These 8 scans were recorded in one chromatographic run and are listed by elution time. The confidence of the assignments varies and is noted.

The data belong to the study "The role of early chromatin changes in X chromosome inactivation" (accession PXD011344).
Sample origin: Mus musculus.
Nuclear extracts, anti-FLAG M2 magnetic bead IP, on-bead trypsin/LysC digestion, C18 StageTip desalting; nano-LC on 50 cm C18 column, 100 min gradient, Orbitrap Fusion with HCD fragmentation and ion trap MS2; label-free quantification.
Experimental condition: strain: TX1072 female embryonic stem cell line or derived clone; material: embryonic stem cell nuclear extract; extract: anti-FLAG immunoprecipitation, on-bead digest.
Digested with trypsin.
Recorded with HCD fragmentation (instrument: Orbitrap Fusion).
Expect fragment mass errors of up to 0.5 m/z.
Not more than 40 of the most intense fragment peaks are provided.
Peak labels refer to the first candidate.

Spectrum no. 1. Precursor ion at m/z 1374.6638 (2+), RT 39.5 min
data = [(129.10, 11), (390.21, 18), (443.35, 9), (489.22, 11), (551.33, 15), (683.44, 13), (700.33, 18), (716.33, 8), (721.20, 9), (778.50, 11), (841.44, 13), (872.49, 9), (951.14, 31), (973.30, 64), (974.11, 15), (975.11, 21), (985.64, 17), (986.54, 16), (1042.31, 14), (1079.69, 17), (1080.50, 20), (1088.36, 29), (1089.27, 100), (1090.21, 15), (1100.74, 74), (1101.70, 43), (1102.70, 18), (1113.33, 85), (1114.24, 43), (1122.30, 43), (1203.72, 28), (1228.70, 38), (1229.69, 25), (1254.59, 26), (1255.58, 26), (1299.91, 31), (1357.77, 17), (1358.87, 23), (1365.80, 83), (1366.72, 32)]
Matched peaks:
129.10 y_1-H2O+
390.21 y_3+
443.35 b_4+
489.22 y_4+
716.33 y_6+
872.49 y_7+
973.30 y_8+
974.11 y_8+ isotope
1079.69 y_19-H2O++
1203.72 y_21++
1228.70 y_11+
1229.69 y_11+ isotope
1357.77 y_12+
What it could be: {"VLETENNFEEGQEPSATRNLVNEK isolated at M+1": "good, 90%"}

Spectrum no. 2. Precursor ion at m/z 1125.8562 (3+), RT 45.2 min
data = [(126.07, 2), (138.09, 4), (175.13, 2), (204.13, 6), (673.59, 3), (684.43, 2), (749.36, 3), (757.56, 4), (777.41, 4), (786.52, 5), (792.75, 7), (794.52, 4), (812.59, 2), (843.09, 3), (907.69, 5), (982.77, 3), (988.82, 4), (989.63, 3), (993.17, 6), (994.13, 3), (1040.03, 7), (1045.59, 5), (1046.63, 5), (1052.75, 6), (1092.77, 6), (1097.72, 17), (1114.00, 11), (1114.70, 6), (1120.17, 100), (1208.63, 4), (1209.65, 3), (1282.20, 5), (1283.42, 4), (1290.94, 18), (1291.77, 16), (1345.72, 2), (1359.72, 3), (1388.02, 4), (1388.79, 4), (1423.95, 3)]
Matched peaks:
175.13 y_1+
673.59 y_11++
684.43 y_6+
757.56 y_13++
794.52 b_8+
843.09 b_16-H2O++
1045.59 y_9+
1208.63 y_10+
1209.65 y_10+ isotope
1290.94 y_23++
1388.02 y_25++
What it could be: {"QETGIAGHPTYQFSANTGPAHYMTEGHLAMR isolated at M+2": "tentative, 55%", "QETGIAGHPTYQFSAN(+0.98)TGPAHYMTEGHLAMR isolated at M+1": "speculative, 30%"}
The extra dalton could be deamidation or an isotope peak.

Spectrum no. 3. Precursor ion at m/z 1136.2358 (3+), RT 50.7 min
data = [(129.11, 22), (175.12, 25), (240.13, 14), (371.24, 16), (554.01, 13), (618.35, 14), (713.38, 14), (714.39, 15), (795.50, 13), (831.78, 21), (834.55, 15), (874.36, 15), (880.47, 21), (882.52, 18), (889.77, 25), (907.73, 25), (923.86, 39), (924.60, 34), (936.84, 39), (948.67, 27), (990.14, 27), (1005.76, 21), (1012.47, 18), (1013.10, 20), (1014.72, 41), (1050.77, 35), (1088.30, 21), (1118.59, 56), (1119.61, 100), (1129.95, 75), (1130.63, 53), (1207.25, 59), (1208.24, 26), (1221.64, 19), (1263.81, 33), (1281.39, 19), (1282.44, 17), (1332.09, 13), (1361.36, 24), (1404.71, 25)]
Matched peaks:
175.12 y_1+
240.13 b_3-H2O+
371.24 b_4+
554.01 y_10++
618.35 y_11++
880.47 b_9+
889.77 y_16++
907.73 y_26+++
936.84 y_27+++
1012.47 b_21-H2O++ or y_29+++
1129.95 precursor-H2O+++
1207.25 y_23++
1263.81 y_24++
1332.09 y_25++
What it could be: {"GSIILDSGHLSTASSSDDLKGEEGSFRGSVLQR isolated at M+1": "good, 90%"}

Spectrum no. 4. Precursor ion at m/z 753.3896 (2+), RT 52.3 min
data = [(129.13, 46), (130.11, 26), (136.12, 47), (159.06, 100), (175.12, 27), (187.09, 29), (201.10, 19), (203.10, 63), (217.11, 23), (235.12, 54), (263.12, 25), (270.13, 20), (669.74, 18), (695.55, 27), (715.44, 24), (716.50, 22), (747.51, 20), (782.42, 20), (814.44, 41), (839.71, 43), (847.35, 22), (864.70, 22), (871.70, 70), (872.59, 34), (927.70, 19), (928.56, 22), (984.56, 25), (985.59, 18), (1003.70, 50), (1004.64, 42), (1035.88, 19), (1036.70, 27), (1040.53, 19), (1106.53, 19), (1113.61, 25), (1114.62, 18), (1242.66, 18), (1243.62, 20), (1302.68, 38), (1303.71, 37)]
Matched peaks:
136.12 imm. Y
203.10 y_2+
235.12 a_2+
263.12 b_2+
715.44 y_6+
814.44 y_7+
927.70 y_8+
984.56 y_9+
985.59 y_9+ isotope
1113.61 y_10+
1114.62 y_10+ isotope
1242.66 y_11+
1302.68 b_11+
1303.71 b_11+ isotope
What it could be: {"VYEEGLVQRLDPS isolated at M+1": "firm, 99%"}

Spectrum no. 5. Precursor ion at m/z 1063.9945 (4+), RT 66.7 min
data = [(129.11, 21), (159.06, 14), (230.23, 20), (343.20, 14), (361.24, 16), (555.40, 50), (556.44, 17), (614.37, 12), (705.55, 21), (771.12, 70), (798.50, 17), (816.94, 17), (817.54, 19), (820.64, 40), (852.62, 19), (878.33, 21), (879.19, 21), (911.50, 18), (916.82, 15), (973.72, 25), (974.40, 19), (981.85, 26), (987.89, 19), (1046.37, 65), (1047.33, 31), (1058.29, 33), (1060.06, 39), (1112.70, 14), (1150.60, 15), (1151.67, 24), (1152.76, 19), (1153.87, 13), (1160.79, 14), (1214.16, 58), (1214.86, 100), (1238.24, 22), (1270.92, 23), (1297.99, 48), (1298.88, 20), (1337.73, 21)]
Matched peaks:
159.06 imm. W
230.23 b_2+
343.20 b_3-H2O+
361.24 b_3+
555.40 y_5+
556.44 y_5+ isotope
798.50 y_7+
816.94 y_14++
852.62 y_15++
911.50 y_8+
1046.37 y_18++
1058.29 y_9+
1297.99 y_33+++
1337.73 y_23-H2O++
What it could be: {"TKMPGEVQEEEWDEEDEVEEEAPKPDHFIQDPAVLR isolated at M+2": "good, 90%"}

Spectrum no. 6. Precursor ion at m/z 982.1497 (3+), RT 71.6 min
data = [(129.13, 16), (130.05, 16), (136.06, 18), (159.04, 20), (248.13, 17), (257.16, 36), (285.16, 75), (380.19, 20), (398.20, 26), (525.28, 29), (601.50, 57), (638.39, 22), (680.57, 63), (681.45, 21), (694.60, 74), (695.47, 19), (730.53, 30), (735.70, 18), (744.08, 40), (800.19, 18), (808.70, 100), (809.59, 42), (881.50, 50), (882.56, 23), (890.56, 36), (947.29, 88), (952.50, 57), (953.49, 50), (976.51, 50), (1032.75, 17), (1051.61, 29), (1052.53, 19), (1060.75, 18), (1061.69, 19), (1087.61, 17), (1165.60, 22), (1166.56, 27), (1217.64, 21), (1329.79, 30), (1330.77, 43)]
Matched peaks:
129.13 y_1-H2O+
136.06 imm. Y
159.04 imm. W
248.13 y_2+
257.16 a_2+
285.16 b_2+
380.19 b_3-H2O+
398.20 b_3+
525.28 y_4+
601.50 b_11++
638.39 y_5+
694.60 b_12++
744.08 b_13++
808.70 b_14++
881.50 y_7+
882.56 y_7+ isotope
947.29 b_16++
952.50 y_8+
1051.61 y_9+
1052.53 y_9+ isotope
1060.75 b_19++
1087.61 b_10+
1165.60 y_10+
What it could be: {"HFLLGHSHGTNWVEYNVAGWLNYTK isolated at M+1": "speculative, 35%", "HFLLGHSHGTNWVEYN(+0.98)VAGWLNYTK": "speculative, 30%", "HFLLGHSHGTN(+0.98)WVEYNVAGWLNYTK": "speculative, 20%"}

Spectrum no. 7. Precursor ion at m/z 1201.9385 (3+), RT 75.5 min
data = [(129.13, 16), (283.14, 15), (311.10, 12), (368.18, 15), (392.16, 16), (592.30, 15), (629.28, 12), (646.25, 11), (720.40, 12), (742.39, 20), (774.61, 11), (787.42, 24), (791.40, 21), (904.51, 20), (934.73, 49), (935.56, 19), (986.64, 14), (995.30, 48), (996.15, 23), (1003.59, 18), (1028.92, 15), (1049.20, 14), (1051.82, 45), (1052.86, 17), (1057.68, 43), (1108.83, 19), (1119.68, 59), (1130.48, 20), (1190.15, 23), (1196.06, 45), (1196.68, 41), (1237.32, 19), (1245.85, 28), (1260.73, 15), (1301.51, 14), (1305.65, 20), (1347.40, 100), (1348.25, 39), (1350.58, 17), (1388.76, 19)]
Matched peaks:
129.13 y_1-H2O+
720.40 y_6+
791.40 y_7+
904.51 y_8+
986.64 b_20-H2O++ or y_9-NH3+
995.30 b_20++
1003.59 y_9+
1051.82 b_21++
1108.83 b_22++
1119.68 b_32+++
1130.48 y_32+++
1196.06 precursor-H2O+++
1237.32 b_24++
1301.51 b_25++
1350.58 b_26++
1388.76 y_12+
What it could be: {"NTQ(+0.98)GTTTSSHTSASADIEKAILEQQVLAEELTTK": "speculative, 30%", "NTQGTTTSSHTSASADIEKAILEQQVLAEELTTK isolated at M+1": "speculative, 25%", "N(+0.98)TQGTTTSSHTSASADIEKAILEQQVLAEELTTK": "speculative, 10%", "NTQGTTTSSHTSASADIEKAILEQ(+0.98)QVLAEELTTK": "speculative, 5%"}

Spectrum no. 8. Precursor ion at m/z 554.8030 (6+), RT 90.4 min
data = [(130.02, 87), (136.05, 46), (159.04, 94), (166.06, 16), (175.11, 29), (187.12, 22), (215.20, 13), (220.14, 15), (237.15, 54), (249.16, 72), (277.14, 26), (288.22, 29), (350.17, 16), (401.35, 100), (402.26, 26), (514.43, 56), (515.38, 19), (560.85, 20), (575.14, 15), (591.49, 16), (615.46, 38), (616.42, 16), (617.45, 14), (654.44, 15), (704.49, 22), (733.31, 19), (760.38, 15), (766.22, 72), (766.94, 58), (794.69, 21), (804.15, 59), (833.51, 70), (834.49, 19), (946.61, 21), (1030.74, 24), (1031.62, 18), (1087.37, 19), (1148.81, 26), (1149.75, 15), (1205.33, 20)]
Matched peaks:
159.04 imm. W
175.11 y_1+
220.14 b_2-NH3+
237.15 b_2+
288.22 y_2+
350.17 b_3+
401.35 y_3+
402.26 y_3+ isotope
514.43 y_4+
515.38 y_4+ isotope
560.85 b_10++
615.46 y_5+
616.42 y_5+ isotope
766.22 b_21+++
804.15 b_22+++
1148.81 b_21++
1205.33 b_22++
What it could be: {"VHLENMGSHDIVDGNHRLTLGLIWTIILR isolated at M+1": "fair, 80%", "VHLENMGSHDIVDGN(+0.98)HRLTLGLIWTIILR": "speculative, 5%"}
The extra dalton could be deamidation or an isotope peak.